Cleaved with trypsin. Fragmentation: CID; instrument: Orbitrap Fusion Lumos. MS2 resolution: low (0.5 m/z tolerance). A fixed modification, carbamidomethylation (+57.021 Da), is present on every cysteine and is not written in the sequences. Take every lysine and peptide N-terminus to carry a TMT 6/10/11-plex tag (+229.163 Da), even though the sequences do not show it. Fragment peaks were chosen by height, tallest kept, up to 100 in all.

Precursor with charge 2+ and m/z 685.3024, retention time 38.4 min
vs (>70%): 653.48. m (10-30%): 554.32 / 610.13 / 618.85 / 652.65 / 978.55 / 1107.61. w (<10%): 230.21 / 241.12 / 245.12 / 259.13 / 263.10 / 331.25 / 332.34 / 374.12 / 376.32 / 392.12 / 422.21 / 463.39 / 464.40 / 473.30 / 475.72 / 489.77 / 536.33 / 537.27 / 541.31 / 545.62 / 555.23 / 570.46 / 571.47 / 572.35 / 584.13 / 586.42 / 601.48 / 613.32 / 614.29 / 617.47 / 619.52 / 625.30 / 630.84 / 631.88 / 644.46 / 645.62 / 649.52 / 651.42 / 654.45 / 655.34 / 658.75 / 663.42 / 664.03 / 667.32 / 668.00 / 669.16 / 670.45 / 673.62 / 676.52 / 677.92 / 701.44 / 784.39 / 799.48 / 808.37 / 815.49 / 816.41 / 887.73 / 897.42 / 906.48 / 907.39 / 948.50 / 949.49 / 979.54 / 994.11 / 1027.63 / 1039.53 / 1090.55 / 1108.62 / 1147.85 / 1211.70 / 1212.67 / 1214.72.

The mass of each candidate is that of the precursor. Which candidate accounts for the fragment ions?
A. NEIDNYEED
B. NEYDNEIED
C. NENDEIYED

NEIDNYEED, labeled A.

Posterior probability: 99%
Matched peaks: 263.10 is y2, 392.12 is y3, 669.16 is y5, 784.39 is y6, 473.30 is b2, 586.42 is b3, 701.44 is b4, 815.49 is b5, 978.55 is b6, 1107.61 is b7, 245.12 is y2-H2O, 374.12 is y3-H2O, 651.42 is y5-H2O, 676.52 is prec-H2O 2+, 816.41 is b5 isotope, 979.54 is b6 isotope, 1108.62 is b7 isotope